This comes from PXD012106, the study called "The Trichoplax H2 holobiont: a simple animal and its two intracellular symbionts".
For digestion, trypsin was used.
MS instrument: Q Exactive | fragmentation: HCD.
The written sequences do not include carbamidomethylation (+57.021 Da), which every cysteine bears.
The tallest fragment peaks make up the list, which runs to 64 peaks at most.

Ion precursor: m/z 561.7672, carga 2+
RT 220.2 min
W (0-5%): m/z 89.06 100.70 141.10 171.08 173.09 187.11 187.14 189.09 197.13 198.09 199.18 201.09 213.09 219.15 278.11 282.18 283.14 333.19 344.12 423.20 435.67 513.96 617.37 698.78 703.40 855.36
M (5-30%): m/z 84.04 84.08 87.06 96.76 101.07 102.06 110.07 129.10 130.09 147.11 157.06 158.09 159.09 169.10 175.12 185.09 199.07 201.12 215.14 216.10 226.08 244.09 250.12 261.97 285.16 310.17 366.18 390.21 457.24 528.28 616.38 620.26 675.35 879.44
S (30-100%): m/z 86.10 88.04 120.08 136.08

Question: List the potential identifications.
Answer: NEGFFAFYK
Estimated confidence: confident
Next best: none

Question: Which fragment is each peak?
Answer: 84.04: Imm-E-H2O | 84.08: Imm-K-NH3 | 87.06: a1 | 102.06: Imm-E | 120.08: Imm-F | 129.10: y1-H2O | 130.09: y1-NH3 | 136.08: Imm-Y | 147.11: y1 | 216.10: a2 | 226.08: b2-H2O | 244.09: b2 | 310.17: y2 | 366.18: internal FFA | 423.20: internal GFFA | 457.24: y3 | 528.28: y4 | 675.35: y5 | 879.44: y7